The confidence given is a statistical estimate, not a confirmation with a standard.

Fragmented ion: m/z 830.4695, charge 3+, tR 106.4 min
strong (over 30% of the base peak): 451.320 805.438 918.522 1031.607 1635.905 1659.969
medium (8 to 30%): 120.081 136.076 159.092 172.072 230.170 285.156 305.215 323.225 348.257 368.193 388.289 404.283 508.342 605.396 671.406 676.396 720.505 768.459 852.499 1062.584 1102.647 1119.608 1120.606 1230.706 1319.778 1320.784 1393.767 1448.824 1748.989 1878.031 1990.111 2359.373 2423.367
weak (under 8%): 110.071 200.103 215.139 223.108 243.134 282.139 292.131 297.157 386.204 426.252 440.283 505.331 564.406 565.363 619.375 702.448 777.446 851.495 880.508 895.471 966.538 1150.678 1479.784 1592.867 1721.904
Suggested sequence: NGLTLIELWEGLTVDDIRK(+304.21)
Certainty: 0.99
Modifications: a TMTpro tag on K19
Formula: C106[13C]7H186N26[15N]2O34
Share of listed intensity explained: 20%
Cleavages seen: 10 of 18
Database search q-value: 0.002
Protein match: Succinyl-CoA:3-ketoacid coenzyme A transferase 1, mitochondrial (Oxct1, B2GV06)
Precursor neutral mass: 2488.387 Da
Order taken from the database: N1-G2, W9-E10, G11-L12, T13-D16, I17-R18
Identified fragments:
mz,ion
451.320,y1
720.505,y3
1150.678,y7
1320.784,y9
1635.905,y11
1748.989,y12
1878.031,y13
172.072,b2
285.156,b3
386.204,b4
368.193,b4-18
159.092,imm. W
305.215,tag ion

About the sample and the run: The biological material was derived from Rattus norvegicus. Sample details: material: hippocampus; time: young adult (8 weeks old at start); tmt mix: ethanol gavage and water gavage rats; fraction: 5. Cleaved with trypsin. Measured on Q Exactive HF.